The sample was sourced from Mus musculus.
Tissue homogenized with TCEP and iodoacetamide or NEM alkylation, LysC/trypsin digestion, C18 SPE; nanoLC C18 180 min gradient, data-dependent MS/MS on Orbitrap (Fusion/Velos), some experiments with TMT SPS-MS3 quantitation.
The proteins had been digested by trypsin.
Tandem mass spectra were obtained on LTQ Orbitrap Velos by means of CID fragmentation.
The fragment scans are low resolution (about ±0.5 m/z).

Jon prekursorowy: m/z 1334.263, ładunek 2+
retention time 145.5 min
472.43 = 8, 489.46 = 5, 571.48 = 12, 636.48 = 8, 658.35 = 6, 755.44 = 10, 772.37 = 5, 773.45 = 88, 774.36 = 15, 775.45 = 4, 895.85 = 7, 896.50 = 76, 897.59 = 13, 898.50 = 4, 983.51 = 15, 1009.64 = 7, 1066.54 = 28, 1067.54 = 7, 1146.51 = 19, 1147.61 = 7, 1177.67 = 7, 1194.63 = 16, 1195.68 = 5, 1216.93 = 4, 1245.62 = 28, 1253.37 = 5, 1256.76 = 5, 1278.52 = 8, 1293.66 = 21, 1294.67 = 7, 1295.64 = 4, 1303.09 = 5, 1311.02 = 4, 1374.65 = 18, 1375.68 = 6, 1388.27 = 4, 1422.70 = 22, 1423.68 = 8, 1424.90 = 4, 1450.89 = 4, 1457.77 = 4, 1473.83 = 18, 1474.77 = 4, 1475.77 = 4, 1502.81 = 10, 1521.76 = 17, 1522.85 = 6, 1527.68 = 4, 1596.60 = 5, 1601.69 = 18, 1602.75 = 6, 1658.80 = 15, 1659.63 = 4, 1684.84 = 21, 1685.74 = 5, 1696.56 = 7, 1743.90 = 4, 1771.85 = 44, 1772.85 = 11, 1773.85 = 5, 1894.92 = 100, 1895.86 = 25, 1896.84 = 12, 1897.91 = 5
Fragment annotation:
y2 +IK(tmt) 489.46
y3 +F 636.48
y5 +PY 896.50
y6 +L 1009.64
y7 +G 1066.54
y8 +Q 1194.63
y9 +V 1293.66
y10 +E 1422.70
y11 +V 1521.76
y12 +Y 1684.84
y14 +PI 1894.92
b4 658.35
b5 +D 773.45
b7 +PI 983.51
b8 +Y 1146.51
b9 +V 1245.62
b10 +E 1374.65
b11 +V 1473.83
b12 +Q 1601.69
b13 +G 1658.80
b14 +L 1771.85
y8-NH3 1177.67
b5-H2O 755.44
a14 1743.90
b5 isotope 774.36
y5 isotope 897.59
y7 isotope 1067.54
b8 isotope 1147.61
y8 isotope 1195.68
y9 isotope 1294.67
b10 isotope 1375.68
y10 isotope 1423.68
b11 isotope 1474.77
y11 isotope 1522.85
b12 isotope 1602.75
b13 isotope 1659.63
y12 isotope 1685.74
b14 isotope 1772.85
y14 isotope 1895.86
Putative peptide: (tmt)-EIVSDPIYVEVQGLPYFIK(tmt) (99%)
Mods: a TMT 6/10/11-plex tag on the N-terminus and a TMT 6/10/11-plex tag on K19
Bond coverage: 12 of 18
Protein: Tyrosine-protein kinase Mer (Mertk, Q60805)
Residues: 178-196
Protein's organism: Mus musculus
Neutral mass: 2666.511 Da
Stretches of unproven order: E1-S4, P6-I7, P15-Y16, I18-K19